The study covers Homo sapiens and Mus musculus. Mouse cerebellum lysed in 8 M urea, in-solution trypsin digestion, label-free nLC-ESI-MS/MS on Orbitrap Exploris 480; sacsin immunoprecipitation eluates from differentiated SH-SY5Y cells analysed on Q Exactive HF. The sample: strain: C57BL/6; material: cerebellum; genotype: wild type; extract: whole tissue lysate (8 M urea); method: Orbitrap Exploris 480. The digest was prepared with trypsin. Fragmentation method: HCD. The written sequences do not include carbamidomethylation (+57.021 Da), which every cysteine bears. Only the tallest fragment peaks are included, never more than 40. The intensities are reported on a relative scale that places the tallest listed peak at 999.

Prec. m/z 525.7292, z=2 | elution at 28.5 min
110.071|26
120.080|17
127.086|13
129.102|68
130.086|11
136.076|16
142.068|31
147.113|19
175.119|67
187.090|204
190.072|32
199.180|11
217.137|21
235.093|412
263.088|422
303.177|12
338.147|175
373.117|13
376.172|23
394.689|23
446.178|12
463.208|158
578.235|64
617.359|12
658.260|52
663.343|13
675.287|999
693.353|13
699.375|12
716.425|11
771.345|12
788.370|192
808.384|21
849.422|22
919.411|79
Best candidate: MMIPDCQR
Confidence in the match: very high
Chemical formula: C41H71N13O13S3 | Error: -1.7 ppm | Explained intensity: 83% | Backbone bonds with an ion: 7 of 7 | Order not fixed by the main ion series: none
Annotation: 175.12 y(1); 235.09 a(2); 263.09 b(2); 303.18 y(2); 338.15 y(5)²⁺; 373.12 internal PDC; 376.17 b(3); 394.69 y(6)²⁺; 446.18 y(3)-NH3; 463.21 y(3); 578.24 y(4); 658.26 y(5)-NH3; 675.29 y(5); 771.35 y(6)-NH3; 788.37 y(6); 919.41 y(7)